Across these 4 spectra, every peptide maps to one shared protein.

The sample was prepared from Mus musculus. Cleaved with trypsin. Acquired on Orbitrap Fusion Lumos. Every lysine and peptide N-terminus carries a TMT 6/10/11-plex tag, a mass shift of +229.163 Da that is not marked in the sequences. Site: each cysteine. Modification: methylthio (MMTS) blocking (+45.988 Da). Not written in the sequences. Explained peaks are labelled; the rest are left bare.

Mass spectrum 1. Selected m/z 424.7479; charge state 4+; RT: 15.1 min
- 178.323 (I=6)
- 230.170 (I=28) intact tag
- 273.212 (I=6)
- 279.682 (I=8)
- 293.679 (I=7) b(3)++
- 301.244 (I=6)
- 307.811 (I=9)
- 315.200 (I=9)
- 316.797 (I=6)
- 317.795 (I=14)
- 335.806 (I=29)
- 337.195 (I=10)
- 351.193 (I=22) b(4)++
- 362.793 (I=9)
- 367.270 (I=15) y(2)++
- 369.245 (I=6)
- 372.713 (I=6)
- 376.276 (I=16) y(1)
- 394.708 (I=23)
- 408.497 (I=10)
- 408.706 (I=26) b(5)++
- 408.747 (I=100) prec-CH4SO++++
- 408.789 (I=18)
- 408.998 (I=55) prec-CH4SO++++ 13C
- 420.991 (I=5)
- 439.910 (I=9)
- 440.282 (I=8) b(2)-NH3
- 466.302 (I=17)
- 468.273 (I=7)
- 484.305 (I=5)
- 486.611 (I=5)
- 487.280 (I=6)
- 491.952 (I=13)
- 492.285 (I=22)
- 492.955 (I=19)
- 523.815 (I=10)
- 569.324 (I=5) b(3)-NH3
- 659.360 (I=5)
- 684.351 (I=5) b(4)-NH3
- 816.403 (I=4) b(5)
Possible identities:
* RAEDDM(ox)KK - secure, 99%

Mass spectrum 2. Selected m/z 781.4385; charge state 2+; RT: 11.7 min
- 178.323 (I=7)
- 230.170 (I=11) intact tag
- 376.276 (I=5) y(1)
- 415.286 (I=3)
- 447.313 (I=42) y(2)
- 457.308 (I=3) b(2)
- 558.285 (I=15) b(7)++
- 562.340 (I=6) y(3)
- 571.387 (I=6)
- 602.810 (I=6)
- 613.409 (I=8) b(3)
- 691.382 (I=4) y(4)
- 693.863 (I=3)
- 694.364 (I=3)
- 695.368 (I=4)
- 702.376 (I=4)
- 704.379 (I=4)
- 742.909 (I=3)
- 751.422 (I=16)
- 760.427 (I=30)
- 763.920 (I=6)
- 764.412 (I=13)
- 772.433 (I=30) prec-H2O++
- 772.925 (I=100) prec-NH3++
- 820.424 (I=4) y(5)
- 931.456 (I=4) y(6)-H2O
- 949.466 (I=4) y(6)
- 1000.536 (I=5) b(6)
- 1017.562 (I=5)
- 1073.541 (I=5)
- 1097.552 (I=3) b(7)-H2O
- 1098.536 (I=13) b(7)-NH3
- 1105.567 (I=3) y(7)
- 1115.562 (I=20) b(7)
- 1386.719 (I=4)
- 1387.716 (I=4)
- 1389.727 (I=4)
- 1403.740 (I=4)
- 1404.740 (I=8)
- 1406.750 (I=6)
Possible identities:
* ARREEEDAK - secure, 99%

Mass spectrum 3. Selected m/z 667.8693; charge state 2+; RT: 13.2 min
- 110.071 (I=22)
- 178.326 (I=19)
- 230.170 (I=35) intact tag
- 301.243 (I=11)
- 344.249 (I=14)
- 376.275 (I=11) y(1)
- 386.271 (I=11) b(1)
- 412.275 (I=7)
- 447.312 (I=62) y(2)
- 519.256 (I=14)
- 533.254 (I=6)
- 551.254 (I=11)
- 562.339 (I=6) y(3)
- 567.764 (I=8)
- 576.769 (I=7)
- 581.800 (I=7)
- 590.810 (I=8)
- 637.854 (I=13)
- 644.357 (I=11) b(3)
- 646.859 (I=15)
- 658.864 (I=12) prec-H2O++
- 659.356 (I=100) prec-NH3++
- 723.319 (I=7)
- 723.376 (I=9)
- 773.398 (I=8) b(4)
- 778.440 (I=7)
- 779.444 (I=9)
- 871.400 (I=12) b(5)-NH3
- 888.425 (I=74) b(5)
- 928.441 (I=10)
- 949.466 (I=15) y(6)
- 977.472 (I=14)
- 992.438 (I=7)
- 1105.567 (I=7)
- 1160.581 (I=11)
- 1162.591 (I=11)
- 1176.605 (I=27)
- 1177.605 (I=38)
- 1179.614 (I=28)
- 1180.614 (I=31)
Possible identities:
* REEEDAK - secure, 98%

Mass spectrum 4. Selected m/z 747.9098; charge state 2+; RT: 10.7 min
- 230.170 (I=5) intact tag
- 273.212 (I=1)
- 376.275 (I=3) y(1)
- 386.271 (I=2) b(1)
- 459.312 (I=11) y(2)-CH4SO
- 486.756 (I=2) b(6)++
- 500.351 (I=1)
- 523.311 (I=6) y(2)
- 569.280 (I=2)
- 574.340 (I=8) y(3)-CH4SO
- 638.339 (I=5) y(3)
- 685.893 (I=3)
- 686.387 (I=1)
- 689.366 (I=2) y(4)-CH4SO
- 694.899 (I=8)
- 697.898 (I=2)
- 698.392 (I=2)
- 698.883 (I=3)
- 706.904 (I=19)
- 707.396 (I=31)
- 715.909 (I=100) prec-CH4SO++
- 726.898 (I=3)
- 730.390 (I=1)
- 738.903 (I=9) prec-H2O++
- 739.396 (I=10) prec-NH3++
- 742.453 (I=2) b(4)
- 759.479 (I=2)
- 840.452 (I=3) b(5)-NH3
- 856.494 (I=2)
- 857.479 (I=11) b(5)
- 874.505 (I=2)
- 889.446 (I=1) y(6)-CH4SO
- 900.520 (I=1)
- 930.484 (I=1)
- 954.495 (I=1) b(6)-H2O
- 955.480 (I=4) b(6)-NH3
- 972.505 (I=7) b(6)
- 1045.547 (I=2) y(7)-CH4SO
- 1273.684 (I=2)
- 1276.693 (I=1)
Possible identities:
* RRAEDDM(ox)K - secure, 99%

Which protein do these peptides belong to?
Troponin T, fast skeletal muscle (Tnnt3, Q9QZ47).

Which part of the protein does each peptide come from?
ARREEEDAK (140-148), REEEDAK (142-148), RRAEDDMK (149-156), RAEDDMKK (150-157).

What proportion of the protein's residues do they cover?
They cover 7% of the protein, 18 of its 272 residues.